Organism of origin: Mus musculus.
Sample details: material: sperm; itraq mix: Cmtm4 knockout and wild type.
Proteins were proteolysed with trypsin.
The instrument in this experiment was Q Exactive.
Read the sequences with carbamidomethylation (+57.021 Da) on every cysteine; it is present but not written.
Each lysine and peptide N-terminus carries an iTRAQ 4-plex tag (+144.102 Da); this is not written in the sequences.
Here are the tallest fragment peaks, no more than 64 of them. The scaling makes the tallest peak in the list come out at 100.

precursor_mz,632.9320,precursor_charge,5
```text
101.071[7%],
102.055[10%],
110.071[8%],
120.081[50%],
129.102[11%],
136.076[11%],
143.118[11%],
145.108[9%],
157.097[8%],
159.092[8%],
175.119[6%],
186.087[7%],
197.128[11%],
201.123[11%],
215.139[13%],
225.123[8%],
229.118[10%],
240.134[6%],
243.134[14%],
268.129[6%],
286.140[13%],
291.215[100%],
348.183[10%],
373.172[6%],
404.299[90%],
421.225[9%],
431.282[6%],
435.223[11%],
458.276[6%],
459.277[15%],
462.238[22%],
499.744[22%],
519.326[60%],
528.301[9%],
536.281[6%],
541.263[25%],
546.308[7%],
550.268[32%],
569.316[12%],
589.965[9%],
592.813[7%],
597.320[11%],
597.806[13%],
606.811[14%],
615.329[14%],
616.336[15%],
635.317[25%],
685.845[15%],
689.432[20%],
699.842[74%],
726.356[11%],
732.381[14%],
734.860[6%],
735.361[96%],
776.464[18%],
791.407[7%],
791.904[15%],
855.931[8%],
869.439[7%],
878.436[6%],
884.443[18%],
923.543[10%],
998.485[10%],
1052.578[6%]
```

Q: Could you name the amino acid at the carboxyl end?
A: Lysine, symbol K.

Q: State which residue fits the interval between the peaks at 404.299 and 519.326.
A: Observed 115.027, residue mass 115.027, matched to aspartate (D).

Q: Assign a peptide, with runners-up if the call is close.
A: SISHYHETLGEALQGVELEFSGLDIK (99%)

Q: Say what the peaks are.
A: y1 = 291.215 | y2 = 404.299 | y3 = 519.326 | y5 = 689.432 | y6 = 776.464 | y8 = 1052.578 | b4 = 569.316 | b5 = 732.381 | b6 = 869.439 | b6^2 = 435.223 | b7 = 998.485 | b7^2 = 499.744 | b8^2 = 550.268 | b9^2 = 606.811 | b10^2 = 635.317 | b11^2 = 699.842 | b12^2 = 735.361 | b13^2 = 791.904 | b14^2 = 855.931 | b15^2 = 884.443 | b15^3 = 589.965 | b8-H2O^2 = 541.263 | b9-H2O^2 = 597.806 | b12-H2O^2 = 726.356 | int(GV-CO) = 129.102 | int(GV) = 157.097 | int(QG) = 186.087 | int(TL-H2O) = 197.128 | int(IS) = 201.123 | int(TL) = 215.139 | int(EL-H2O) = 225.123 | int(VE) = 229.118 | int(EL) = 243.134 | int(GVE-H2O) = 268.129 | int(GVE) = 286.140 | int(SGLD) = 373.172 | immonium Q = 101.071 | immonium E = 102.055 | immonium H = 110.071 | immonium F = 120.081 | immonium Y = 136.076 | cleaved tag = 145.108

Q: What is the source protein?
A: Transmembrane 9 superfamily member 3 (Tm9sf3, Q9ET30), residues 70 to 95.

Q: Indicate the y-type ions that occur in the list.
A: y1, y2, y3, y5, y6 and y8.

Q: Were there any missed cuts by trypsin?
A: There are none.